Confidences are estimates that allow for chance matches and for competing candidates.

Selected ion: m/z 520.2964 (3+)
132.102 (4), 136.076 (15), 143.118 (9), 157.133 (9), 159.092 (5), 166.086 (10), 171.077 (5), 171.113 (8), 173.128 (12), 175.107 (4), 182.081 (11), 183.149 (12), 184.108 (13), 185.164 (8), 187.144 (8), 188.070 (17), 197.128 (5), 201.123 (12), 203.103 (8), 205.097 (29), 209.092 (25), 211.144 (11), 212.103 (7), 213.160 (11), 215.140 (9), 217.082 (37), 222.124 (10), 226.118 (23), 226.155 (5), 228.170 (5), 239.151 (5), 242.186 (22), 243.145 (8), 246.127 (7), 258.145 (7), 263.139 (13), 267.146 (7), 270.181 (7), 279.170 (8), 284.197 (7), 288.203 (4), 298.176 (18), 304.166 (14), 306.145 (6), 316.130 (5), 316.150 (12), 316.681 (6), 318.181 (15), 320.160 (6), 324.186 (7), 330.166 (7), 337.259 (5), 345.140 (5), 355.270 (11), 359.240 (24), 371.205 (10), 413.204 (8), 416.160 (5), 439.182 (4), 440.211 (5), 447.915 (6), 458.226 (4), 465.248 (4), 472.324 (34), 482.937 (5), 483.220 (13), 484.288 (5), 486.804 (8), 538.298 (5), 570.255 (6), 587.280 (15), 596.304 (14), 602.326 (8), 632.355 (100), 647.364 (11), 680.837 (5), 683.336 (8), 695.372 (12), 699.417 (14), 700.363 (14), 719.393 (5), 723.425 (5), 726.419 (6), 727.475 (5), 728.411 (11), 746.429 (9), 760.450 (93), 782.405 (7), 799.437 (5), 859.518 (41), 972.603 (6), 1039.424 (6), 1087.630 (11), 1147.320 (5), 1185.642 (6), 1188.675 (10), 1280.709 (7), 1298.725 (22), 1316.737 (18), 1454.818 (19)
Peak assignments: [(132.10, "y1 +L"), (288.20, "y2 +R"), (359.24, "y3 +A"), (472.32, "y4 +I"), (632.36, "y5 +C[Carbamidomethyl]"), (316.68, "y5++"), (760.45, "y6 +K"), (859.52, "y7 +V"), (972.60, "y8 +I"), (486.80, "y8++"), (1087.63, "y9 +D"), (1188.68, "y10 +T"), (1316.74, "y11 +Q"), (243.15, "b2 +NK"), (371.21, "b3 +Q"), (587.28, "b5 +TD"), (700.36, "b6 +I"), (799.44, "b7 +V"), (1298.73, "y11-H2O"), (226.12, "b2-NH3"), (570.26, "b5-NH3"), (683.34, "b6-NH3"), (782.41, "b7-NH3"), (330.17, "int(TDI)"), (345.14, "int(QTD)"), (458.23, "int(QTDI)")]
Call: NKQTDIVKC[Carbamidomethyl]IARL
Confidence: firm
PTMs: carbamidomethylation on C9 | Bond coverage: 11 of 12 | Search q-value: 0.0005 | Protein: NADH dehydrogenase [ubiquinone] flavoprotein 1, mitochondrial (nuo-1, Q17880) | Location: 369-381 | Species: Caenorhabditis elegans | Precursor neutral mass: 1557.867 Da | Cleavage: one end was not made by the enzyme | Order taken from the database: N1-K2

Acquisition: Organism of origin: Caenorhabditis elegans. Recorded for this sample: strain: syp-4::ha(ie29); gfp::cosa-1(meIs8); genotype: HA-tagged SYP-4, GFP-tagged COSA-1; material: meiotic nuclei from germline; time: young adult (48 hours after L1); medium: peptone-enriched nematode growth medium with E. coli OP50; treatment: bait: anti-HA antibody (SYP-4::HA); extract: anti-HA immunoprecipitation, in-gel digestion. Proteins were subjected to digestion with chymotrypsin.